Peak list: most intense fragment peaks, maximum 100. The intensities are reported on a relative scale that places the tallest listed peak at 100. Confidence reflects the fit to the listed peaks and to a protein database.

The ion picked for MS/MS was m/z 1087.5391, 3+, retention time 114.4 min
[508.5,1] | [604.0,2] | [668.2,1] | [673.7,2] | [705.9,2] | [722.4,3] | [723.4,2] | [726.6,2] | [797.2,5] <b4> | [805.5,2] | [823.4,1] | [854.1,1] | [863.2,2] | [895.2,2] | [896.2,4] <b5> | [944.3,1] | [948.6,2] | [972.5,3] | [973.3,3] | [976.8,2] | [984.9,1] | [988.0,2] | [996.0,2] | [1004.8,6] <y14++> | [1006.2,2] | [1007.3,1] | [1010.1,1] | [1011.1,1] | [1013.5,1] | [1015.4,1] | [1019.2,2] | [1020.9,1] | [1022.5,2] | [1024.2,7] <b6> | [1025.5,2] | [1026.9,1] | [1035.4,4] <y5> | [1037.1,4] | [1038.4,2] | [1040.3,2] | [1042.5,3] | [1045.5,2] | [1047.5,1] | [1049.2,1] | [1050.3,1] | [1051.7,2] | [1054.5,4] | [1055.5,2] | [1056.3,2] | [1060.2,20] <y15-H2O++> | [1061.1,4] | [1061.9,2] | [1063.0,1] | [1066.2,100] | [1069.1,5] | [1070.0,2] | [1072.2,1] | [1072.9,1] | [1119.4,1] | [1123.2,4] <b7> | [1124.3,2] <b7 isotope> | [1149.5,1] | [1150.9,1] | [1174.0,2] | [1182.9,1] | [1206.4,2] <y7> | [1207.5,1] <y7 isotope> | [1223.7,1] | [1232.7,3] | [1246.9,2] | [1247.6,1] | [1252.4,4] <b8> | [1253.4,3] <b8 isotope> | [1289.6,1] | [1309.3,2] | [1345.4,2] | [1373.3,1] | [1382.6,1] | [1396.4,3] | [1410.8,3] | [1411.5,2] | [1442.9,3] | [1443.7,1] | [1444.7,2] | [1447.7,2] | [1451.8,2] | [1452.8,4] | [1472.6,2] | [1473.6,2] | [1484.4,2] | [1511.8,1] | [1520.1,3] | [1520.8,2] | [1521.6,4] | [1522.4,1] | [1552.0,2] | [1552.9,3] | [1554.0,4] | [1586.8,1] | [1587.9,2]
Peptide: [TMT6plex]-FMC[Carbamidomethyl]EVQVEGYNYTGM[Oxidation]GNSTNK[TMT6plex]K[TMT6plex]
Match confidence: 0.99
Other possibilities: nothing close
Mods: a TMT 6/10/11-plex tag on the N-terminus, carbamidomethylation on C3, oxidation on M15, a TMT 6/10/11-plex tag on K21 and a TMT 6/10/11-plex tag on K22 | Monoisotopic mass: 3259.5920 Da | Mass error: +1.1 ppm | Matched intensity: 19% | Bond coverage: 7 of 21 | Protein: ATP-dependent RNA helicase A (DHX9, Q08211) | Order not shown by the fragments: F1-E4, G9-M15, G16-N17, S18-K22

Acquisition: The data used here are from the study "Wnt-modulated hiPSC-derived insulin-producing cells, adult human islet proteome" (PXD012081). organism=Homo sapiens. Conditions of this sample: run type: fraction series; material: hiPSC-derived pancreatic endocrine cells and adult pancreatic islets (mixed in TMT pool); extract: basic pH reversed-phase peptide fraction. Peptides were generated by digestion with trypsin. How were the spectra acquired? On Orbitrap Fusion, using CID. Fragment m/z values are accurate only to about 0.5.